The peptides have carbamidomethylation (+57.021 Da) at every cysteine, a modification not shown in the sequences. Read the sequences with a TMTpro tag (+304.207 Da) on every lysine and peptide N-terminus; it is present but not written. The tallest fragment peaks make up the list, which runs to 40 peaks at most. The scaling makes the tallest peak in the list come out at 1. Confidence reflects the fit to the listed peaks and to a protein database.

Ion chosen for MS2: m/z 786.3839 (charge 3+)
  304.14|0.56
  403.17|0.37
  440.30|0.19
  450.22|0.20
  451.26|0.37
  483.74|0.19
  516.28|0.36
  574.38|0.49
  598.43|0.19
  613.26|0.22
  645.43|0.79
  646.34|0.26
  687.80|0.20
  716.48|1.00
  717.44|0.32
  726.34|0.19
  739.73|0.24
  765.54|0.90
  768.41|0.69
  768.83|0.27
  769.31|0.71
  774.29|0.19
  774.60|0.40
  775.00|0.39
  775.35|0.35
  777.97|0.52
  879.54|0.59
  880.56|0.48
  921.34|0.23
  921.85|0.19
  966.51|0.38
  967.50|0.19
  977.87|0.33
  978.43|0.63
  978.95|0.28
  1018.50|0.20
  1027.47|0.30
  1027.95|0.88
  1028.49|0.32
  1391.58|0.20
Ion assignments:
304.14  y(2) +ER
403.17  y(3) +V
516.28  y(4) +L
774.60  y(6) +EE
1391.58  y(12)
739.73  y(13)^2 +S
574.38  b(3) +GLV
716.48  b(5) +AA
879.54  b(6) +Y
440.30  b(6)^2
966.51  b(7) +S
483.74  b(7)^2
613.26  b(10)^2 +GDS
921.34  b(15)^2
978.43  b(16)^2 +L
1027.95  b(17)^2 +V
1018.50  b(17)-H2O^2
645.43  b(4) or y(5)
717.44  b(5) isotope
967.50  b(7) isotope
Assignment: GLVAAYSGDSDNEEELVER
Estimated confidence: very strong
Mass error: -2.4 ppm; Bond coverage: 9 of 18; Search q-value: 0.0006; Taxon: Homo sapiens; Residues the ladder does not order: G1-V3, G8-S10, D11-E13, E18-R19

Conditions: Derived from Homo sapiens. Sample details: strain: Ramos; material: cells; extract: streptavidin enrichment of probe-labelled proteins (protein-directed ABPP); method: TMT multiplex, MS3, Orbitrap; multiplexed conditions: DMSO or competitors FWG-1A, FWG-1B, FWG-2A, FWG-2B (50 µM, 3 h) followed by alkyne probes FWG-3A, FWG-3B, FWG-4A, FWG-4B (10 µM, 1 h); fraction: 04. Digestion enzyme: trypsin. Ion dissociation was performed by CID. MS2 resolution: low (0.5 m/z tolerance).